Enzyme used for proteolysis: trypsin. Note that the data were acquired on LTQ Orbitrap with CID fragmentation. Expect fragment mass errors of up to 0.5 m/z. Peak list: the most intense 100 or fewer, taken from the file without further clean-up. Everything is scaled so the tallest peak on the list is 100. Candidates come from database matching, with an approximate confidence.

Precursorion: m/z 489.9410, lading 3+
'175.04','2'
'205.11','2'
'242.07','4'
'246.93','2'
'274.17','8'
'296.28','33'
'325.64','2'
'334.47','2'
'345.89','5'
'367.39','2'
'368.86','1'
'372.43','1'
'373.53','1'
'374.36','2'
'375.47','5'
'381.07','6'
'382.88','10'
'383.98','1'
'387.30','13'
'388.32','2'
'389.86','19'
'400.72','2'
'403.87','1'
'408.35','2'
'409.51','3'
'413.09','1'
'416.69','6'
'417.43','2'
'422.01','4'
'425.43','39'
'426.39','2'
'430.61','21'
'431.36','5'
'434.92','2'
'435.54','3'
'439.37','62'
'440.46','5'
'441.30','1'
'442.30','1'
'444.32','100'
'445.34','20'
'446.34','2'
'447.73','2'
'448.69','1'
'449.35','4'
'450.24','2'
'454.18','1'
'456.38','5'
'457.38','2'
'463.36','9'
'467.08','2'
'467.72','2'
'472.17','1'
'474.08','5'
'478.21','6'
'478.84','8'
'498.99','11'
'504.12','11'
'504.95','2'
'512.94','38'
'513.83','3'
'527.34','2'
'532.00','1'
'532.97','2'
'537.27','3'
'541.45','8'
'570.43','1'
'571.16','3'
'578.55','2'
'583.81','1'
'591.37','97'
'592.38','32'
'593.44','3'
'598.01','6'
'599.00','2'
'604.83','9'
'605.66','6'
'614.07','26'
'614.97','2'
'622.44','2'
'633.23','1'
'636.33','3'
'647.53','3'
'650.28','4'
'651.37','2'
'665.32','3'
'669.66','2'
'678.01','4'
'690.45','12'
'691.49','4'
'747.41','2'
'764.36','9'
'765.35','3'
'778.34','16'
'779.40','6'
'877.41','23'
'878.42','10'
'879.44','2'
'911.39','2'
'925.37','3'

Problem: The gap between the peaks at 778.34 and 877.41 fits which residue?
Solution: They sit 99.07 apart, and that matches valine (V) (residue mass 99.07).

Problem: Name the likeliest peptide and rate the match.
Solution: {"LQAHAEQVFGLVR": 0.99}

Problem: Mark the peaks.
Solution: b2 242.07, y2 274.17, y5²⁺ 296.28, y6²⁺ 345.89, y3 387.30, y3 13C 388.32, b7²⁺ 389.86, b8²⁺ 439.37, y4 444.32, y4 13C 445.34, b9²⁺ 512.94, b10²⁺ 541.45, y5 591.37, y5 13C 592.38, b11²⁺ 598.01, y11-H2O²⁺ 604.83, y11²⁺ 614.07, b12²⁺ 647.53, b6 650.28, b6 13C 651.37, y12²⁺ 678.01, y6 690.45, y6 13C 691.49, b7 778.34, b7 13C 779.40, b8 877.41, b8 13C 878.42